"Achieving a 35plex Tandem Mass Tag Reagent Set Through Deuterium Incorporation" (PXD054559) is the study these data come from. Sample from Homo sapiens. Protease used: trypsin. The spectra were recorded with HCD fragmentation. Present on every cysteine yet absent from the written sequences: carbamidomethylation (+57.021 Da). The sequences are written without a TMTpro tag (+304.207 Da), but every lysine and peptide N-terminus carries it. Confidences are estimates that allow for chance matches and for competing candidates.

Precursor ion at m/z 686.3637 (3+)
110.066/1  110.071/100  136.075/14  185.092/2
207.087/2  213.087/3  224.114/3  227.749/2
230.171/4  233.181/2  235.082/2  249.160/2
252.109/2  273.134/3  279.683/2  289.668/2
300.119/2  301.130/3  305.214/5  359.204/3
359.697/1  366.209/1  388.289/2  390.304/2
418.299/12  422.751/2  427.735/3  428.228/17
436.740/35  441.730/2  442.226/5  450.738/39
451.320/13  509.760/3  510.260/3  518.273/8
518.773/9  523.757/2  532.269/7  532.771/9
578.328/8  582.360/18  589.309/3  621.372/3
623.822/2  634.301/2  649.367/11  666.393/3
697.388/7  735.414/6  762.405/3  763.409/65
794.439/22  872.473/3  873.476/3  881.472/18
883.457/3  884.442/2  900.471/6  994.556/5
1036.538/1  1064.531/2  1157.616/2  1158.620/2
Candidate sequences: {"ICANHYISPDMK": 0.99}
Mods: only the fixed ones; Calculated monoisotopic mass: 2056.0731 Da; Precursor mass error: -1.9 ppm; From protein: E3 SUMO-protein ligase RanBP2 (RANBP2, P49792); Position in protein: 1242-1253; Observed mass: 2056.069 Da
Marked peaks:
110.066/1 [?]  110.071/100 [H immonium]  136.075/14 [Y immonium]  185.092/2 [internal SP]
207.087/2 [?]  213.087/3 [internal PD]  224.114/3 [internal NH-CO]  227.749/2 [?]
230.171/4 [?]  233.181/2 [?]  235.082/2 [?]  249.160/2 [?]
252.109/2 [internal NH]  273.134/3 [internal HY-CO]  279.683/2 [?]  289.668/2 [?]
300.119/2 [internal SPD]  301.130/3 [internal HY]  305.214/5 [tag ion]  359.204/3 [?]
359.697/1 [?]  366.209/1 [?]  388.289/2 [?]  390.304/2 [a_1]
418.299/12 [b_1]  422.751/2 [?]  427.735/3 [?]  428.228/17 [?]
436.740/35 [?]  441.730/2 [b_5-H2O(2+)]  442.226/5 [b_5-NH3(2+)]  450.738/39 [b_5(2+)]
451.320/13 [y_1]  509.760/3 [?]  510.260/3 [?]  518.273/8 [?]
518.773/9 [?]  523.757/2 [b_6-NH3(2+)]  532.269/7 [b_6(2+)]  532.771/9 [b_6(2+) M+1]
578.328/8 [b_2]  582.360/18 [y_2]  589.309/3 [?]  621.372/3 [a_3]
623.822/2 [?]  634.301/2 [?]  649.367/11 [b_3]  666.393/3 [?]
697.388/7 [y_3]  735.414/6 [a_4]  762.405/3 [?]  763.409/65 [b_4]
794.439/22 [y_4]  872.473/3 [a_5]  873.476/3 [a_5 M+1]  881.472/18 [y_5]
883.457/3 [?]  884.442/2 [?]  900.471/6 [b_5]  994.556/5 [y_6]
1036.538/1 [?]  1064.531/2 [?]  1157.616/2 [y_7]  1158.620/2 [y_7 M+1]